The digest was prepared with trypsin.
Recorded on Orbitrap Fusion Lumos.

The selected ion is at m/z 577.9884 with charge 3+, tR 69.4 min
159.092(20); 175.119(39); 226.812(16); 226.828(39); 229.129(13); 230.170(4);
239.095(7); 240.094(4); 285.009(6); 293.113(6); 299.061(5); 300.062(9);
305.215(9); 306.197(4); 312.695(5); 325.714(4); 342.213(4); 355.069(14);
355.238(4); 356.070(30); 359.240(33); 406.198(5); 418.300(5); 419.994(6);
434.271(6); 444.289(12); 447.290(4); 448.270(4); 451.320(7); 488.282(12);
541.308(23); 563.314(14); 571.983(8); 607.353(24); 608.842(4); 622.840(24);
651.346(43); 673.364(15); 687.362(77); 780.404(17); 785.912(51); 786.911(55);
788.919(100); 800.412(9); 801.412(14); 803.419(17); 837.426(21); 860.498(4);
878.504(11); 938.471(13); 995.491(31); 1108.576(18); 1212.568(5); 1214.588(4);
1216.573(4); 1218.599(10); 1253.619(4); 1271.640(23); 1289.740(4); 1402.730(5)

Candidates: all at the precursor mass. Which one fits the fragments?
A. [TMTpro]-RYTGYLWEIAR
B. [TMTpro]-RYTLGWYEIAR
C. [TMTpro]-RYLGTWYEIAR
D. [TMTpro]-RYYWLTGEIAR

C, peptide [TMTpro]-RYLGTWYEIAR.

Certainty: near certain
Peak annotations: 687.362 is b8++, 651.346 is y5, 175.119 is y1, 359.240 is y3, 995.491 is y8, 622.840 is b7++, 607.353 is b2-NH3, 1271.640 is y10, 541.308 is b6++, 837.426 is y6, 159.092 is immonium W, 1108.576 is y9, 229.129 is y2-NH3, 938.471 is y7, 488.282 is y4, 878.504 is b5-NH3, 305.215 is tag ion, 571.983 is parent-H2O+++, 293.113 is YE internal, 406.198 is YEI internal, 312.695 is b2++, 342.213 is y3-NH3, 448.270 is b5++, 1253.619 is y10-H2O